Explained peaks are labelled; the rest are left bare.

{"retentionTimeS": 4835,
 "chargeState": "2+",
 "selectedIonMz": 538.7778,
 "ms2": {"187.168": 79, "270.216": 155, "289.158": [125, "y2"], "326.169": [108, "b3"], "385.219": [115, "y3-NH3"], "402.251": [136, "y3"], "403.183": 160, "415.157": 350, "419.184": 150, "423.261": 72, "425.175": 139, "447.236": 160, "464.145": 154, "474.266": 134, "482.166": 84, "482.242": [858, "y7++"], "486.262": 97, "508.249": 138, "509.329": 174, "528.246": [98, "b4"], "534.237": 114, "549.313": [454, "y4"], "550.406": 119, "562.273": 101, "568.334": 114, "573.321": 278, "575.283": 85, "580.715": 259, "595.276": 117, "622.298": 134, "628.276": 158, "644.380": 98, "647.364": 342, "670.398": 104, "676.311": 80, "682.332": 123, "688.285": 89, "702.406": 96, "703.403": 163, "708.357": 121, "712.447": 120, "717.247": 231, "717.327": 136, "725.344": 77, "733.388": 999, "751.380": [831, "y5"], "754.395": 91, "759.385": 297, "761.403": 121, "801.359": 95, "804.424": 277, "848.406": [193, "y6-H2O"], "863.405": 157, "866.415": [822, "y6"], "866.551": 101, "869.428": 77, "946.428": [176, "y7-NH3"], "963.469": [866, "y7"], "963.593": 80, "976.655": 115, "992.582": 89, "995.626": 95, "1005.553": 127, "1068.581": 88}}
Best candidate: IPDW[Oxidation]FLNR (90%)
Mods: oxidation on W4; Monoisotopic mass: 1075.5451 Da; Error: -3.7 ppm; Intensity explained: 37%; Bonds covered: 6 of 7; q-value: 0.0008; From protein: Small ribosomal subunit protein uS13 (RPS18, P62269); Residues: 79-86; Order not fixed by the main ion series: N7-R8

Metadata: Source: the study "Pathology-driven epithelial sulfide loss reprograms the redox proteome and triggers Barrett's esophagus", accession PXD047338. Sample: Homo sapiens. Conditions of this sample: material: esophageal biopsy. Peptides were produced with trypsin as the protease. Instrument used: timsTOF Pro 2.